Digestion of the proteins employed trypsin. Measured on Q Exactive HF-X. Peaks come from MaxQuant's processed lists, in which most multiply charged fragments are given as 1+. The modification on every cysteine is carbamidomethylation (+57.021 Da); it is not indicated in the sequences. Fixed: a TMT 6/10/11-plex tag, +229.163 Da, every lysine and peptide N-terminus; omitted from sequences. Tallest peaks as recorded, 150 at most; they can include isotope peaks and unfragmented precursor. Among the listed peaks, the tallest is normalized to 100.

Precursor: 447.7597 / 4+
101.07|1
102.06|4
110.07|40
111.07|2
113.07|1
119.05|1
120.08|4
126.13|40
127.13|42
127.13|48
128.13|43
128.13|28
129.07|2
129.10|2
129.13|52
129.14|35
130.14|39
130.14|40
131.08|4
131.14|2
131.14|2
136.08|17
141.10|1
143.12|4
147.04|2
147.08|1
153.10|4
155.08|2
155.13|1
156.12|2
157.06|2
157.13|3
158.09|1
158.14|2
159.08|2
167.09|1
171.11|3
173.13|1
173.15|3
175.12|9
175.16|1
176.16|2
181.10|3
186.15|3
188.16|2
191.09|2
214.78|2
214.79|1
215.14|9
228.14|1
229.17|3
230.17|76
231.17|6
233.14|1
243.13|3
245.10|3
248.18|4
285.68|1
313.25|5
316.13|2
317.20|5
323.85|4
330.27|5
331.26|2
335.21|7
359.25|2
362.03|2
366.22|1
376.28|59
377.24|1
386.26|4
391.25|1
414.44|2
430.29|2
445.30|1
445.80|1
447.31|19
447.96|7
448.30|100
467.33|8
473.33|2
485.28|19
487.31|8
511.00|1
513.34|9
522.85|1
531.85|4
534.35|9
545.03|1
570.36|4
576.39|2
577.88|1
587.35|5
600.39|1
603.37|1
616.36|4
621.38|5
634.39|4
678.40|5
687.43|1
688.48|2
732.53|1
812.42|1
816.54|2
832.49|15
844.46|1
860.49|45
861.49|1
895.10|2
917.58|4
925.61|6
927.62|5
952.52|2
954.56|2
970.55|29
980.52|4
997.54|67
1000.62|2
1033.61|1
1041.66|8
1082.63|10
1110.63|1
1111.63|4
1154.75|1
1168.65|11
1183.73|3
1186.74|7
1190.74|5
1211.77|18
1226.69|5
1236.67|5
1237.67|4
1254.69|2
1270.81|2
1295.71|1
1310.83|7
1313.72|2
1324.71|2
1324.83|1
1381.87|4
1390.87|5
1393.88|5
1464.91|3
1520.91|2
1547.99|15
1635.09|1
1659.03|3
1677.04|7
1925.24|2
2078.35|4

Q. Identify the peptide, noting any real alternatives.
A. FTRPEHLGSSAK (near certain, 99%)

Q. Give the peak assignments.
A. 102.06 imm(E); 110.07 imm(H); 111.07 imm(H) 13C; 120.08 imm(F); 126.13 tag reporter; 127.13 tag reporter; 127.13 tag reporter; 128.13 tag reporter; 128.13 tag reporter; 129.13 tag reporter; 129.14 tag reporter; 130.14 tag reporter; 130.14 tag reporter; 131.14 tag reporter; 131.14 tag reporter; 230.17 tag ion; 231.17 tag ion 13C; 359.25 y1-NH3; 366.22 b4++; 376.28 y1; 377.24 b1; 430.29 y2-NH3; 534.35 y3; 603.37 y4-H2O; 621.38 y4; 634.39 b3; 678.40 y5; 832.49 a5; 860.49 b5; 861.49 b5 13C; 980.52 b6-NH3; 997.54 b6; 1082.63 a7; 1110.63 b7; 1226.69 a9; 1236.67 b9-H2O; 1237.67 b9-H2O 13C; 1254.69 b9

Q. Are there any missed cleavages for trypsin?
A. Count: 0.

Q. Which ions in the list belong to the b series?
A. b1, b3, b4, b5, b6, b7 and b9.

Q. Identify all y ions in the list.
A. y1, y3, y4 and y5.